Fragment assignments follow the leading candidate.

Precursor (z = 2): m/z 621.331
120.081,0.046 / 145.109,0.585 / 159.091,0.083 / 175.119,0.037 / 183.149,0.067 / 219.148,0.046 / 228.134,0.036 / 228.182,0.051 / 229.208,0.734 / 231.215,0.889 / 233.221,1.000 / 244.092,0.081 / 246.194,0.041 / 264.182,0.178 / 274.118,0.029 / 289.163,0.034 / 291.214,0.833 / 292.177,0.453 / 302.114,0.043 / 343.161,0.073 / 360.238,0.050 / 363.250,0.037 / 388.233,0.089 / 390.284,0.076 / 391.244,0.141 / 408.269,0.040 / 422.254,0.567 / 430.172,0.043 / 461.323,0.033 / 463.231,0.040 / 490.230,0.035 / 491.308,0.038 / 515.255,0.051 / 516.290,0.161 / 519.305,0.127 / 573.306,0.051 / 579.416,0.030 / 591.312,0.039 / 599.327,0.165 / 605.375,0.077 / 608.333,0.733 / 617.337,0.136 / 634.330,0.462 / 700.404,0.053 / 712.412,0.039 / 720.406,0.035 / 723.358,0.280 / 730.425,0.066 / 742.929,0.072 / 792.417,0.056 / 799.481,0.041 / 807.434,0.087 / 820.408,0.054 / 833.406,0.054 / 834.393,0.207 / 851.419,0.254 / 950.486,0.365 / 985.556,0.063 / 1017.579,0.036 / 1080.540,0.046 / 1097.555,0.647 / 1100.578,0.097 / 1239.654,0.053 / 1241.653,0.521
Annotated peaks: immonium F 120.081; whole tag 145.109; immonium W 159.091; int VQ 228.134; int QD 244.092; a(1) 264.182; int DW-28 274.118; y(1) 291.214; b(1) 292.177; int DW 302.114; int VQD 343.161; a(2) 363.250; b(2) 391.244; y(2) 422.254; int QDW 430.172; a(3) 491.308; b(3) 519.305; y(3)-17 591.312; y(3) 608.333; b(4) 634.330; y(4) 723.358; a(5) 792.417; b(5) 820.408; y(5)-18 833.406; y(5)-17 834.393; y(5) 851.419; y(6) 950.486; parent 1241.653
Best hit: [iTRAQ4plex]-FVQDWMK[iTRAQ4plex] - high, 99%
PTMs: an iTRAQ 4-plex tag on the N-terminus and an iTRAQ 4-plex tag on K7
Matched intensity: 55%
Backbone bonds with an ion: 6 of 6
Order not fixed by the main ion series: none

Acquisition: Sampled organism(s): Neisseria gonorrhoeae. Recorded for this sample: material: cells; medium: GC agar; time: 20 h growth; extract: whole-cell lysate, tryptic peptides; itraq channels: reference strain ATCC 49226 (114) and three cephalosporin-resistant clinical isolates (115, 116, 117). Protein digestion was performed with trypsin. Mass spectrometer used: Q Exactive.